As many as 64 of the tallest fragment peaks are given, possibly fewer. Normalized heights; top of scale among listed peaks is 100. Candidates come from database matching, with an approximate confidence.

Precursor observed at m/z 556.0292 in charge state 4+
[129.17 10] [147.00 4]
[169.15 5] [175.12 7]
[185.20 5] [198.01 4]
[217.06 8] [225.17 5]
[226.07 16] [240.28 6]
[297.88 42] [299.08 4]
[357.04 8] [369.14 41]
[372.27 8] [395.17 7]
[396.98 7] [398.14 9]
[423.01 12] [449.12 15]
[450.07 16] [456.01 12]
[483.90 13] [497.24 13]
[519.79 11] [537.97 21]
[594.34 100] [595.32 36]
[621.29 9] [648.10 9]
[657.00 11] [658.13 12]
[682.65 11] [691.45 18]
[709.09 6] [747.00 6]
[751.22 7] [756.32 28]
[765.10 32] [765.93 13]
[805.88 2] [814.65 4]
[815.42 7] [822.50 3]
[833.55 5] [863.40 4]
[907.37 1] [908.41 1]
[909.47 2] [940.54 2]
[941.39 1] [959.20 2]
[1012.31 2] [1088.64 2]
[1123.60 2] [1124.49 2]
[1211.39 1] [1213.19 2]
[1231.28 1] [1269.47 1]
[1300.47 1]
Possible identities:
- NKQKAPGNGDGGSTSEVPQPPR: 0.90
Precursor error: -0.3 ppm | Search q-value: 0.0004 | Protein's organism: Mus musculus | Precursor neutral mass: 2220.088 Da | Residues the ladder does not order: N1-G12, S13-T14
Matched peaks: 175.12 y1, 369.14 y3, 185.20 y3²⁺, 497.24 y4, 594.34 y5, 297.88 y5²⁺, 822.50 y7, 909.47 y8, 1124.49 b12, 657.00 b14²⁺, 765.10 b16²⁺, 814.65 b17²⁺, 225.17 b2-H2O, 226.07 b2-NH3, 691.45 b15-H2O²⁺, 756.32 b16-NH3²⁺ or b16-H2O²⁺, 595.32 y5+i

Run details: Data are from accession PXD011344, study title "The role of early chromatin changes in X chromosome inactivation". This sample is of Mus musculus origin. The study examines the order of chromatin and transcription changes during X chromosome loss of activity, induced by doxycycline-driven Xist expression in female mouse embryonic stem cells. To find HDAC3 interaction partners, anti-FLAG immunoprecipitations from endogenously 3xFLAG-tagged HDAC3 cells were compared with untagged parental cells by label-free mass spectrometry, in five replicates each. Sample conditions: strain: TX1072 female embryonic stem cell line or derived clone; material: embryonic stem cell nuclear extract; extract: anti-FLAG immunoprecipitation, on-bead digest. Protease: trypsin. Fragmentation by HCD; spectra measured on Orbitrap Fusion. Fragment m/z values are accurate only to about 0.5.